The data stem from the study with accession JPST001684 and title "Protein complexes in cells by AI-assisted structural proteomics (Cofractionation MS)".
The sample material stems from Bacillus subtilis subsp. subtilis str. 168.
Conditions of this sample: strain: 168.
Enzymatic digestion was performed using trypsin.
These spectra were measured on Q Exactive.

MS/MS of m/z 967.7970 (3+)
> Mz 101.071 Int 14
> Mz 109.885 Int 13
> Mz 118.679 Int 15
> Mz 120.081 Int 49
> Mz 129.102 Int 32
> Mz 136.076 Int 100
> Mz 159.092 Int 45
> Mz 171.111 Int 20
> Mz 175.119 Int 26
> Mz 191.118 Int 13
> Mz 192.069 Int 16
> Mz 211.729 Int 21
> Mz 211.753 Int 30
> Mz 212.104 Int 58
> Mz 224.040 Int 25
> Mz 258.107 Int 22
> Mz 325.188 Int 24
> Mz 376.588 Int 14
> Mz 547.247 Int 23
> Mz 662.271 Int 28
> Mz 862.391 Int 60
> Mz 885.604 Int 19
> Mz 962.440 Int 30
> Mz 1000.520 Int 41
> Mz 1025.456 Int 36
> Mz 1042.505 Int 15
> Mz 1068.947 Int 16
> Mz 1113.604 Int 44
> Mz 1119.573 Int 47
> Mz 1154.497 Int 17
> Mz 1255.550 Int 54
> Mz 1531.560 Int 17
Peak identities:
m/z 129.102: a2
m/z 136.076: imm(Y)
m/z 159.092: imm(W)
m/z 175.119: y1
m/z 258.107: int(AEG)
m/z 547.247: y4
m/z 662.271: y5
m/z 862.391: y7
m/z 1000.520: b9
m/z 1025.456: y8
m/z 1113.604: b10
m/z 1154.497: y9
m/z 1255.550: y10
Putative peptide: VGLKTEEGWIYAEGLTEYTVDEENR
Confidence: very likely, 90%
Molecular formula: C128H193N31O46
Precursor error: -0.8 ppm
Bond coverage: 9 of 24
Protein: Uncharacterized protein YojF (yojF, O31858)
Protein's organism: Bacillus subtilis
Observed mass: 2900.369 Da
Stretches of unproven order: V1-W9, Y11-L15, T19-V20, E22-N24